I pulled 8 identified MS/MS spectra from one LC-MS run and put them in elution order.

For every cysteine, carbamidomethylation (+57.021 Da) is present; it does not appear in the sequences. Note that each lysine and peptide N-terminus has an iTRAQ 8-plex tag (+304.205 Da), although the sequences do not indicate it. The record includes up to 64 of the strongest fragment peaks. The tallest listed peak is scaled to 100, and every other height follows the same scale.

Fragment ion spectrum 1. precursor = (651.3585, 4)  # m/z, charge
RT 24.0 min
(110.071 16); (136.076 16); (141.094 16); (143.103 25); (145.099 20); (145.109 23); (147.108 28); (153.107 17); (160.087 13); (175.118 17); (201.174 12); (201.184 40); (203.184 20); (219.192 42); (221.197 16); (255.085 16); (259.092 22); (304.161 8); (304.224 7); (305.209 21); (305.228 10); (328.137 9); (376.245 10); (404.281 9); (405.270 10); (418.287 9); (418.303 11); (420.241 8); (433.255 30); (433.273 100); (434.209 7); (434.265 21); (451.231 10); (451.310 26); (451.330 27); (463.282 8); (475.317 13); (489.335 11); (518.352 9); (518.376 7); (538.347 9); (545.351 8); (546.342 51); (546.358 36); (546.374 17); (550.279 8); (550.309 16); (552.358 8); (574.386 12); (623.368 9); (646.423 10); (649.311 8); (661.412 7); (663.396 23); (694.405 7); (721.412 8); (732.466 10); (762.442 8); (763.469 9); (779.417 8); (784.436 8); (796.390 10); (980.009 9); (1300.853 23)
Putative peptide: QIVSSTDEEDKVIVFER - 99%
Monoisotopic mass: 2601.4111 Da | Mass error: -2.4 ppm | Protein: 1,4-alpha-glucan-branching enzyme 1, chloroplastic/amyloplastic (Ahy_A07g034846, A0A445CD40) | Organism: Arachis hypogaea | Precursor neutral mass: 2601.405 Da
Matched peaks:
(110.071 16) [unassigned]; (136.076 16) [unassigned]; (141.094 16) [unassigned]; (143.103 25) [unassigned]; (145.099 20) [unassigned]; (145.109 23) [unassigned]; (147.108 28) [unassigned]; (153.107 17) [unassigned]; (160.087 13) [unassigned]; (175.118 17) [y1]; (201.174 12) [unassigned]; (201.184 40) [unassigned]; (203.184 20) [unassigned]; (219.192 42) [unassigned]; (221.197 16) [unassigned]; (255.085 16) [unassigned]; (259.092 22) [unassigned]; (304.161 8) [y2]; (304.224 7) [unassigned]; (305.209 21) [unassigned]; (305.228 10) [unassigned]; (328.137 9) [unassigned]; (376.245 10) [unassigned]; (404.281 9) [unassigned]; (405.270 10) [a1]; (418.287 9) [unassigned]; (418.303 11) [unassigned]; (420.241 8) [unassigned]; (433.255 30) [unassigned]; (433.273 100) [b1]; (434.209 7) [y3-NH3]; (434.265 21) [unassigned]; (451.231 10) [y3]; (451.310 26) [unassigned]; (451.330 27) [unassigned]; (463.282 8) [unassigned]; (475.317 13) [unassigned]; (489.335 11) [unassigned]; (518.352 9) [a2]; (518.376 7) [unassigned]; (538.347 9) [unassigned]; (545.351 8) [unassigned]; (546.342 51) [unassigned]; (546.358 36) [b2]; (546.374 17) [unassigned]; (550.279 8) [unassigned]; (550.309 16) [y4]; (552.358 8) [unassigned]; (574.386 12) [unassigned]; (623.368 9) [unassigned]; (646.423 10) [unassigned]; (649.311 8) [unassigned]; (661.412 7) [unassigned]; (663.396 23) [unassigned]; (694.405 7) [unassigned]; (721.412 8) [unassigned]; (732.466 10) [b4]; (762.442 8) [y6]; (763.469 9) [unassigned]; (779.417 8) [unassigned]; (784.436 8) [y10²⁺]; (796.390 10) [unassigned]; (980.009 9) [unassigned]; (1300.853 23) [unassigned]

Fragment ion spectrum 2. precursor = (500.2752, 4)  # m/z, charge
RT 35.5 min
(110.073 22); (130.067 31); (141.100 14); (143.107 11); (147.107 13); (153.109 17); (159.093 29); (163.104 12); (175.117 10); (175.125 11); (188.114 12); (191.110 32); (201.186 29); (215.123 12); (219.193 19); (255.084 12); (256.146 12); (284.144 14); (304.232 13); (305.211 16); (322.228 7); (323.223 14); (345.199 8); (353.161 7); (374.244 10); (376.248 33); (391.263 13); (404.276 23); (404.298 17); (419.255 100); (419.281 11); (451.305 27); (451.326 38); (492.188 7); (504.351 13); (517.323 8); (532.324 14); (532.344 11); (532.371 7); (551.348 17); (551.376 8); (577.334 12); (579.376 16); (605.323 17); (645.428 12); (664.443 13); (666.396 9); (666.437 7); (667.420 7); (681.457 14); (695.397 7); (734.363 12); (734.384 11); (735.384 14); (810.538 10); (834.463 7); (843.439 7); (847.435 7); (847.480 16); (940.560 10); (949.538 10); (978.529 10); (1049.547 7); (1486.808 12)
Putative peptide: NWELMAPWSGAK - 99%
Monoisotopic mass: 1997.0654 Da | Mass error: +3.1 ppm | Protein: soluble epoxide hydrolase (Ahy_B06g080999, A0A444YJW9) | Organism: Arachis hypogaea | Precursor neutral mass: 1997.072 Da
Matched peaks:
(110.073 22) [unassigned]; (130.067 31) [unassigned]; (141.100 14) [unassigned]; (143.107 11) [unassigned]; (147.107 13) [unassigned]; (153.109 17) [unassigned]; (159.093 29) [W immonium]; (163.104 12) [unassigned]; (175.117 10) [unassigned]; (175.125 11) [unassigned]; (188.114 12) [unassigned]; (191.110 32) [unassigned]; (201.186 29) [unassigned]; (215.123 12) [unassigned]; (219.193 19) [unassigned]; (255.084 12) [unassigned]; (256.146 12) [unassigned]; (284.144 14) [unassigned]; (304.232 13) [unassigned]; (305.211 16) [whole tag]; (322.228 7) [unassigned]; (323.223 14) [unassigned]; (345.199 8) [unassigned]; (353.161 7) [unassigned]; (374.244 10) [unassigned]; (376.248 33) [unassigned]; (391.263 13) [a1]; (404.276 23) [unassigned]; (404.298 17) [unassigned]; (419.255 100) [b1]; (419.281 11) [unassigned]; (451.305 27) [unassigned]; (451.326 38) [y1]; (492.188 7) [unassigned]; (504.351 13) [unassigned]; (517.323 8) [unassigned]; (532.324 14) [unassigned]; (532.344 11) [unassigned]; (532.371 7) [unassigned]; (551.348 17) [unassigned]; (551.376 8) [unassigned]; (577.334 12) [a2]; (579.376 16) [y3]; (605.323 17) [b2]; (645.428 12) [unassigned]; (664.443 13) [unassigned]; (666.396 9) [y4]; (666.437 7) [unassigned]; (667.420 7) [unassigned]; (681.457 14) [unassigned]; (695.397 7) [unassigned]; (734.363 12) [unassigned]; (734.384 11) [b3]; (735.384 14) [unassigned]; (810.538 10) [unassigned]; (834.463 7) [y5-H2O]; (843.439 7) [unassigned]; (847.435 7) [unassigned]; (847.480 16) [unassigned]; (940.560 10) [unassigned]; (949.538 10) [y6]; (978.529 10) [unassigned]; (1049.547 7) [b6]; (1486.808 12) [unassigned]

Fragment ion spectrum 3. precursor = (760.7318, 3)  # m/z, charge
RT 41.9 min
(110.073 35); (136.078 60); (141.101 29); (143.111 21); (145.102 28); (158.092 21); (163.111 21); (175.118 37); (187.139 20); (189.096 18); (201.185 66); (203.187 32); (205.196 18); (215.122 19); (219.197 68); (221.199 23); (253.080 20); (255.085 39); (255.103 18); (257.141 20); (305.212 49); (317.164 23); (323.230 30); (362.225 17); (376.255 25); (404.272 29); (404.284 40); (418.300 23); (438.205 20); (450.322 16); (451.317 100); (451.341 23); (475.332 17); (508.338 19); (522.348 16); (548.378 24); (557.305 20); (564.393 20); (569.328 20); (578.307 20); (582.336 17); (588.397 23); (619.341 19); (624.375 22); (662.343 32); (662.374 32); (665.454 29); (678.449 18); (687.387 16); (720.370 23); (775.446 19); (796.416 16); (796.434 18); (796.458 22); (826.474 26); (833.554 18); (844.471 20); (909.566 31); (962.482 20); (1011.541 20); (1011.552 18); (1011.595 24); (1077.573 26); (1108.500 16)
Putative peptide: IEDLSSQLQNQAAQQFR - 90%
Monoisotopic mass: 2279.1813 Da | Mass error: -3.4 ppm | Precursor neutral mass: 2279.174 Da
Matched peaks:
(110.073 35) [unassigned]; (136.078 60) [unassigned]; (141.101 29) [unassigned]; (143.111 21) [unassigned]; (145.102 28) [unassigned]; (158.092 21) [y1-NH3]; (163.111 21) [unassigned]; (175.118 37) [y1]; (187.139 20) [unassigned]; (189.096 18) [unassigned]; (201.185 66) [unassigned]; (203.187 32) [unassigned]; (205.196 18) [unassigned]; (215.122 19) [unassigned]; (219.197 68) [unassigned]; (221.199 23) [unassigned]; (253.080 20) [unassigned]; (255.085 39) [unassigned]; (255.103 18) [unassigned]; (257.141 20) [unassigned]; (305.212 49) [whole tag]; (317.164 23) [unassigned]; (323.230 30) [unassigned]; (362.225 17) [unassigned]; (376.255 25) [unassigned]; (404.272 29) [unassigned]; (404.284 40) [unassigned]; (418.300 23) [b1]; (438.205 20) [unassigned]; (450.322 16) [unassigned]; (451.317 100) [unassigned]; (451.341 23) [unassigned]; (475.332 17) [unassigned]; (508.338 19) [unassigned]; (522.348 16) [unassigned]; (548.378 24) [unassigned]; (557.305 20) [unassigned]; (564.393 20) [unassigned]; (569.328 20) [unassigned]; (578.307 20) [y4]; (582.336 17) [unassigned]; (588.397 23) [unassigned]; (619.341 19) [unassigned]; (624.375 22) [unassigned]; (662.343 32) [unassigned]; (662.374 32) [b3]; (665.454 29) [unassigned]; (678.449 18) [unassigned]; (687.387 16) [unassigned]; (720.370 23) [y6]; (775.446 19) [b4]; (796.416 16) [unassigned]; (796.434 18) [unassigned]; (796.458 22) [unassigned]; (826.474 26) [unassigned]; (833.554 18) [unassigned]; (844.471 20) [b5-H2O]; (909.566 31) [unassigned]; (962.482 20) [y8]; (1011.541 20) [unassigned]; (1011.552 18) [unassigned]; (1011.595 24) [unassigned]; (1077.573 26) [b7]; (1108.500 16) [unassigned]

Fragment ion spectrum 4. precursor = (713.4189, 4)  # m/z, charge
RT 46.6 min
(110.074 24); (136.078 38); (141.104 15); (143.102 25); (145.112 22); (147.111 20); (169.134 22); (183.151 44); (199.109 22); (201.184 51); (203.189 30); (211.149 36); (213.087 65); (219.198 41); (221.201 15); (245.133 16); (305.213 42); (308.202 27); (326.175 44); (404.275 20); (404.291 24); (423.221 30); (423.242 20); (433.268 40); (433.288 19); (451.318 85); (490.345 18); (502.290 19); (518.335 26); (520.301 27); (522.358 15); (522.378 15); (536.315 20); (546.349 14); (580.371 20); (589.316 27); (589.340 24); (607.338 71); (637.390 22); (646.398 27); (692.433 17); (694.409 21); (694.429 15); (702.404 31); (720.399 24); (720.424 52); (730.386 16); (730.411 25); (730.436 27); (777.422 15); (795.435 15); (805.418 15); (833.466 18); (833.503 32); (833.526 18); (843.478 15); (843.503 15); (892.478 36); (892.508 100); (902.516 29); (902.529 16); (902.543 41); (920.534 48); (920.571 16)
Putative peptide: QSSLLSPPLPLPDLPVPTNEK - 99%
Monoisotopic mass: 2849.6364 Da | Mass error: +3.5 ppm | Precursor neutral mass: 2849.646 Da
Matched peaks:
(110.074 24) [unassigned]; (136.078 38) [unassigned]; (141.104 15) [unassigned]; (143.102 25) [unassigned]; (145.112 22) [unassigned]; (147.111 20) [unassigned]; (169.134 22) [unassigned]; (183.151 44) [unassigned]; (199.109 22) [unassigned]; (201.184 51) [unassigned]; (203.189 30) [unassigned]; (211.149 36) [unassigned]; (213.087 65) [unassigned]; (219.198 41) [unassigned]; (221.201 15) [unassigned]; (245.133 16) [unassigned]; (305.213 42) [whole tag]; (308.202 27) [unassigned]; (326.175 44) [int(LPD)]; (404.275 20) [unassigned]; (404.291 24) [unassigned]; (423.221 30) [int(PLPD)]; (423.242 20) [unassigned]; (433.268 40) [b1]; (433.288 19) [unassigned]; (451.318 85) [y1]; (490.345 18) [unassigned]; (502.290 19) [b2-H2O]; (518.335 26) [int(PPLPL)]; (520.301 27) [b2]; (522.358 15) [unassigned]; (522.378 15) [unassigned]; (536.315 20) [unassigned]; (546.349 14) [unassigned]; (580.371 20) [y2]; (589.316 27) [b3-H2O]; (589.340 24) [unassigned]; (607.338 71) [b3]; (637.390 22) [unassigned]; (646.398 27) [unassigned]; (692.433 17) [unassigned]; (694.409 21) [y3]; (694.429 15) [unassigned]; (702.404 31) [b4-H2O]; (720.399 24) [unassigned]; (720.424 52) [b4]; (730.386 16) [unassigned]; (730.411 25) [unassigned]; (730.436 27) [unassigned]; (777.422 15) [unassigned]; (795.435 15) [unassigned]; (805.418 15) [unassigned]; (833.466 18) [unassigned]; (833.503 32) [b5]; (833.526 18) [unassigned]; (843.478 15) [unassigned]; (843.503 15) [unassigned]; (892.478 36) [unassigned]; (892.508 100) [y5]; (902.516 29) [unassigned]; (902.529 16) [b6-H2O]; (902.543 41) [unassigned]; (920.534 48) [b6]; (920.571 16) [unassigned]

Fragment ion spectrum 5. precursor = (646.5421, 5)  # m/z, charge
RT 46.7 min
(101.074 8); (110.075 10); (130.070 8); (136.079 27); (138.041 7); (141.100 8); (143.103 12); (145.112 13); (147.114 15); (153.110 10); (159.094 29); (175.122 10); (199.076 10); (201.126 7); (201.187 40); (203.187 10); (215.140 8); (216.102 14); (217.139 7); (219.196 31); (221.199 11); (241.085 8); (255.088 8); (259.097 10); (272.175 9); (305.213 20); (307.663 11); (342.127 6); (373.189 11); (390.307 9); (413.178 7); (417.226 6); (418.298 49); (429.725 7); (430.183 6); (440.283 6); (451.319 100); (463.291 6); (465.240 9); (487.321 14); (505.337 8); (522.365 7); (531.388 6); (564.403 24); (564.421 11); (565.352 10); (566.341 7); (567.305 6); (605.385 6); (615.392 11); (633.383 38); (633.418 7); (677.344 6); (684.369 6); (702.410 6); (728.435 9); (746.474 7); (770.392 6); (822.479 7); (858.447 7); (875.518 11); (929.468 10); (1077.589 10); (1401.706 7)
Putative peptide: ISQLESDLNQSSQQSSQLEEELK - 90%
Monoisotopic mass: 3227.6619 Da | Mass error: +3.8 ppm | Precursor neutral mass: 3227.674 Da
Matched peaks:
(101.074 8) [unassigned]; (110.075 10) [unassigned]; (130.070 8) [unassigned]; (136.079 27) [unassigned]; (138.041 7) [unassigned]; (141.100 8) [unassigned]; (143.103 12) [unassigned]; (145.112 13) [unassigned]; (147.114 15) [unassigned]; (153.110 10) [unassigned]; (159.094 29) [unassigned]; (175.122 10) [unassigned]; (199.076 10) [unassigned]; (201.126 7) [unassigned]; (201.187 40) [unassigned]; (203.187 10) [unassigned]; (215.140 8) [unassigned]; (216.102 14) [unassigned]; (217.139 7) [unassigned]; (219.196 31) [unassigned]; (221.199 11) [unassigned]; (241.085 8) [unassigned]; (255.088 8) [unassigned]; (259.097 10) [unassigned]; (272.175 9) [unassigned]; (305.213 20) [whole tag]; (307.663 11) [unassigned]; (342.127 6) [unassigned]; (373.189 11) [unassigned]; (390.307 9) [a1]; (413.178 7) [unassigned]; (417.226 6) [unassigned]; (418.298 49) [b1]; (429.725 7) [unassigned]; (430.183 6) [unassigned]; (440.283 6) [unassigned]; (451.319 100) [y1]; (463.291 6) [unassigned]; (465.240 9) [unassigned]; (487.321 14) [b2-H2O]; (505.337 8) [b2]; (522.365 7) [unassigned]; (531.388 6) [unassigned]; (564.403 24) [y2]; (564.421 11) [unassigned]; (565.352 10) [unassigned]; (566.341 7) [unassigned]; (567.305 6) [unassigned]; (605.385 6) [a3]; (615.392 11) [unassigned]; (633.383 38) [b3]; (633.418 7) [unassigned]; (677.344 6) [unassigned]; (684.369 6) [unassigned]; (702.410 6) [unassigned]; (728.435 9) [unassigned]; (746.474 7) [b4]; (770.392 6) [unassigned]; (822.479 7) [y4]; (858.447 7) [unassigned]; (875.518 11) [b5]; (929.468 10) [unassigned]; (1077.589 10) [b7]; (1401.706 7) [unassigned]

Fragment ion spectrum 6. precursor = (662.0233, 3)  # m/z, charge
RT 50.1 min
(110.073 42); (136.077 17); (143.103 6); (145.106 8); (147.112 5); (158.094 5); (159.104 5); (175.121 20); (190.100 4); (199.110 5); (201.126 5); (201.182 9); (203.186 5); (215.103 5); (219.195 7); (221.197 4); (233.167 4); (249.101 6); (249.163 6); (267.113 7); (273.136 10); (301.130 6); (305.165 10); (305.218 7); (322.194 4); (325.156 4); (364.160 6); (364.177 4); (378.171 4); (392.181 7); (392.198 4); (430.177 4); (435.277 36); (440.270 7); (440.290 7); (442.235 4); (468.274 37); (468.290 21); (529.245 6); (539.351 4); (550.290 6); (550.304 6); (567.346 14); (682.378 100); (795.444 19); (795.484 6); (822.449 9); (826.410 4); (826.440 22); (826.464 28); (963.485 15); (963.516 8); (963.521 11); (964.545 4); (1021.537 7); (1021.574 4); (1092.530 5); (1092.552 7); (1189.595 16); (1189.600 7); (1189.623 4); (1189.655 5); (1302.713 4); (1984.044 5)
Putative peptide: YVDLPEHYLDLFR - 99%
Monoisotopic mass: 1983.0409 Da | Mass error: +3.6 ppm | Precursor neutral mass: 1983.048 Da
Matched peaks:
(110.073 42) [H immonium]; (136.077 17) [Y immonium]; (143.103 6) [unassigned]; (145.106 8) [unassigned]; (147.112 5) [unassigned]; (158.094 5) [y1-NH3]; (159.104 5) [unassigned]; (175.121 20) [y1]; (190.100 4) [unassigned]; (199.110 5) [unassigned]; (201.126 5) [unassigned]; (201.182 9) [unassigned]; (203.186 5) [unassigned]; (215.103 5) [int(VD)]; (219.195 7) [unassigned]; (221.197 4) [unassigned]; (233.167 4) [unassigned]; (249.101 6) [unassigned]; (249.163 6) [unassigned]; (267.113 7) [unassigned]; (273.136 10) [int(HY-CO)]; (301.130 6) [int(HY)]; (305.165 10) [y2-NH3]; (305.218 7) [unassigned]; (322.194 4) [unassigned]; (325.156 4) [unassigned]; (364.160 6) [int(PEH)]; (364.177 4) [unassigned]; (378.171 4) [unassigned]; (392.181 7) [int(YLD)]; (392.198 4) [unassigned]; (430.177 4) [unassigned]; (435.277 36) [y3]; (440.270 7) [unassigned]; (440.290 7) [a1]; (442.235 4) [unassigned]; (468.274 37) [b1]; (468.290 21) [unassigned]; (529.245 6) [int(HYLD)]; (539.351 4) [a2]; (550.290 6) [unassigned]; (550.304 6) [y4]; (567.346 14) [b2]; (682.378 100) [b3]; (795.444 19) [b4]; (795.484 6) [unassigned]; (822.449 9) [unassigned]; (826.410 4) [unassigned]; (826.440 22) [y6]; (826.464 28) [unassigned]; (963.485 15) [unassigned]; (963.516 8) [y7]; (963.521 11) [unassigned]; (964.545 4) [unassigned]; (1021.537 7) [b6]; (1021.574 4) [unassigned]; (1092.530 5) [unassigned]; (1092.552 7) [y8]; (1189.595 16) [unassigned]; (1189.600 7) [y9]; (1189.623 4) [unassigned]; (1189.655 5) [unassigned]; (1302.713 4) [unassigned]; (1984.044 5) [p]

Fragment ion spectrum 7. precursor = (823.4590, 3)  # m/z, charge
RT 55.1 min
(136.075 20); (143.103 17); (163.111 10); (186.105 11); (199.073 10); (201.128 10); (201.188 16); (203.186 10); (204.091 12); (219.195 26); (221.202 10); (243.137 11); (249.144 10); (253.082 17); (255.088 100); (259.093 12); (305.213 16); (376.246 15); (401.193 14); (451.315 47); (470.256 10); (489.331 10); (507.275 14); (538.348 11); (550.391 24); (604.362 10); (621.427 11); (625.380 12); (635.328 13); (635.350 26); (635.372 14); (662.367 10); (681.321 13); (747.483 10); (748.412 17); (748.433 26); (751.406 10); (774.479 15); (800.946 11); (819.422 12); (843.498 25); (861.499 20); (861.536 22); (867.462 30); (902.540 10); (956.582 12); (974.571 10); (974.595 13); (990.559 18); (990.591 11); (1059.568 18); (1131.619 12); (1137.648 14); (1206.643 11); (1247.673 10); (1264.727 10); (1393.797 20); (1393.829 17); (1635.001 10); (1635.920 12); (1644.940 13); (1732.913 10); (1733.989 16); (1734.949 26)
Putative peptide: LADGISLYSIATDMYVK - 99%
Monoisotopic mass: 2467.3494 Da | Mass error: +2.3 ppm | Protein: DEAD-box ATP-dependent RNA helicase (Ahy_B07g088496, A0A444YEL8) | Organism: Arachis hypogaea | Precursor neutral mass: 2467.355 Da
Matched peaks:
(136.075 20) [Y immonium]; (143.103 17) [unassigned]; (163.111 10) [unassigned]; (186.105 11) [unassigned]; (199.073 10) [unassigned]; (201.128 10) [unassigned]; (201.188 16) [unassigned]; (203.186 10) [unassigned]; (204.091 12) [unassigned]; (219.195 26) [unassigned]; (221.202 10) [unassigned]; (243.137 11) [unassigned]; (249.144 10) [unassigned]; (253.082 17) [unassigned]; (255.088 100) [unassigned]; (259.093 12) [unassigned]; (305.213 16) [whole tag]; (376.246 15) [unassigned]; (401.193 14) [unassigned]; (451.315 47) [y1]; (470.256 10) [unassigned]; (489.331 10) [b2]; (507.275 14) [unassigned]; (538.348 11) [unassigned]; (550.391 24) [y2]; (604.362 10) [b3]; (621.427 11) [unassigned]; (625.380 12) [unassigned]; (635.328 13) [unassigned]; (635.350 26) [unassigned]; (635.372 14) [unassigned]; (662.367 10) [unassigned]; (681.321 13) [unassigned]; (747.483 10) [unassigned]; (748.412 17) [unassigned]; (748.433 26) [unassigned]; (751.406 10) [unassigned]; (774.479 15) [b5]; (800.946 11) [unassigned]; (819.422 12) [unassigned]; (843.498 25) [b6-H2O]; (861.499 20) [b6]; (861.536 22) [unassigned]; (867.462 30) [unassigned]; (902.540 10) [unassigned]; (956.582 12) [b7-H2O]; (974.571 10) [b7]; (974.595 13) [unassigned]; (990.559 18) [unassigned]; (990.591 11) [unassigned]; (1059.568 18) [unassigned]; (1131.619 12) [y7]; (1137.648 14) [b8]; (1206.643 11) [b9-H2O]; (1247.673 10) [unassigned]; (1264.727 10) [unassigned]; (1393.797 20) [unassigned]; (1393.829 17) [unassigned]; (1635.001 10) [unassigned]; (1635.920 12) [unassigned]; (1644.940 13) [unassigned]; (1732.913 10) [unassigned]; (1733.989 16) [unassigned]; (1734.949 26) [unassigned]

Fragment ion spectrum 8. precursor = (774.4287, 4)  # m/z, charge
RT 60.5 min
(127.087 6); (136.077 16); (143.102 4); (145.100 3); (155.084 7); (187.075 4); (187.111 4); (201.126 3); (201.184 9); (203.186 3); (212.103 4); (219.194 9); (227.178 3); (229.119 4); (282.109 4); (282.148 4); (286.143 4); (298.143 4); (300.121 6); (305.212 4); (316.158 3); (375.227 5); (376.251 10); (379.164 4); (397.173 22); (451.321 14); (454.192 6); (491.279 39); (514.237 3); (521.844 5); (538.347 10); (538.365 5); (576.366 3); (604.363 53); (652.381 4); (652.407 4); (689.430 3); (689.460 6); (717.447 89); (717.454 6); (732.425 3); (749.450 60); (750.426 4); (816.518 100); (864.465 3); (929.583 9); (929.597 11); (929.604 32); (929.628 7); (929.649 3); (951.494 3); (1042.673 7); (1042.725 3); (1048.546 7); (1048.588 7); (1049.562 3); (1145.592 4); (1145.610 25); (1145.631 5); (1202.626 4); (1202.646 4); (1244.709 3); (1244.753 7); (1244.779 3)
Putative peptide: ADLLVLLSDVEGLYSGPPSDPNSK - 99%
Monoisotopic mass: 3093.6695 Da | Mass error: +5.2 ppm | Precursor neutral mass: 3093.686 Da
Matched peaks:
(127.087 6) [unassigned]; (136.077 16) [Y immonium]; (143.102 4) [unassigned]; (145.100 3) [unassigned]; (155.084 7) [unassigned]; (187.075 4) [unassigned]; (187.111 4) [unassigned]; (201.126 3) [unassigned]; (201.184 9) [unassigned]; (203.186 3) [unassigned]; (212.103 4) [int(PN)]; (219.194 9) [unassigned]; (227.178 3) [unassigned]; (229.119 4) [int(DL)]; (282.109 4) [int(PSD-H2O)]; (282.148 4) [unassigned]; (286.143 4) [unassigned]; (298.143 4) [unassigned]; (300.121 6) [int(PSD)]; (305.212 4) [whole tag]; (316.158 3) [unassigned]; (375.227 5) [y4²⁺]; (376.251 10) [b1]; (379.164 4) [unassigned]; (397.173 22) [int(PPSD)]; (451.321 14) [y1]; (454.192 6) [unassigned]; (491.279 39) [b2]; (514.237 3) [unassigned]; (521.844 5) [unassigned]; (538.347 10) [y2]; (538.365 5) [unassigned]; (576.366 3) [a3]; (604.363 53) [b3]; (652.381 4) [y3]; (652.407 4) [unassigned]; (689.430 3) [unassigned]; (689.460 6) [unassigned]; (717.447 89) [b4]; (717.454 6) [unassigned]; (732.425 3) [y4-NH3]; (749.450 60) [y4]; (750.426 4) [unassigned]; (816.518 100) [b5]; (864.465 3) [y5]; (929.583 9) [unassigned]; (929.597 11) [b6]; (929.604 32) [unassigned]; (929.628 7) [unassigned]; (929.649 3) [unassigned]; (951.494 3) [y6]; (1042.673 7) [b7]; (1042.725 3) [unassigned]; (1048.546 7) [y7]; (1048.588 7) [unassigned]; (1049.562 3) [unassigned]; (1145.592 4) [unassigned]; (1145.610 25) [y8]; (1145.631 5) [unassigned]; (1202.626 4) [y9]; (1202.646 4) [unassigned]; (1244.709 3) [unassigned]; (1244.753 7) [b9]; (1244.779 3) [unassigned]

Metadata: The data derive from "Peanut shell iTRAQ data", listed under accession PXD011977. The material is from Arachis hypogaea. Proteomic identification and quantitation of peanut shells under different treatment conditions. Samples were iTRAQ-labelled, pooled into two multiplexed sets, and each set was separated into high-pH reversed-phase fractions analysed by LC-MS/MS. Sample details: run type: fraction series; material: shell; extract: high-pH reversed-phase peptide fraction; itraq channels: mixed treatment conditions. For digestion, trypsin was used. Measurements were performed with TripleTOF 5600 as the instrument.